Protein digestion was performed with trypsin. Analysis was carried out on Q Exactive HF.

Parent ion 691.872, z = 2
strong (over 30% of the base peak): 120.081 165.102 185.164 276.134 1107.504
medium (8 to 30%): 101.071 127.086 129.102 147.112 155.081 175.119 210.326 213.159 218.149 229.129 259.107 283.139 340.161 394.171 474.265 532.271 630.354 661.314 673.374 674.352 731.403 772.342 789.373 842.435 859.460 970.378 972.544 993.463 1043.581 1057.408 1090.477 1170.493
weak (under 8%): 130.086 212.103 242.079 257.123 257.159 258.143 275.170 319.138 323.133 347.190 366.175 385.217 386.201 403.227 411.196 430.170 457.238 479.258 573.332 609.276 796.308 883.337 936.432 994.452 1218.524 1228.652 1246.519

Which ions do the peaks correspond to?
147.112 → y_1
275.170 → y_2
403.227 → y_3
474.265 → y_4
573.332 → y_5
630.354 → y_6
731.403 → y_7
859.460 → y_8
972.544 → y_9
1043.581 → y_10
1228.652 → y_12
155.081 → b_2
212.103 → b_3
340.161 → b_4
411.196 → b_5
129.102 → y_1-18
130.086 → y_1-17
257.159 → y_2-18
258.143 → y_2-17
385.217 → y_3-18
386.201 → y_3-17
457.238 → y_4-17
842.435 → y_8-17
323.133 → b_4-17
394.171 → b_5-17
127.086 → a_2
257.123 → internal GQA
283.139 → internal PGQ
101.071 → imm. Q

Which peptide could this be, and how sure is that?
GPGQALQTGVAQQK
ID confidence: 0.99
Further peaks fit a co-eluting peptide: FQNGFQEGQEAK/2 at m/z 691.82, with y_2 218.149, b_2 276.134, y_3 347.190, y_5 532.271, y_6 661.314, y_7 789.373, y_8 936.432, y_9 993.463, y_10 1107.504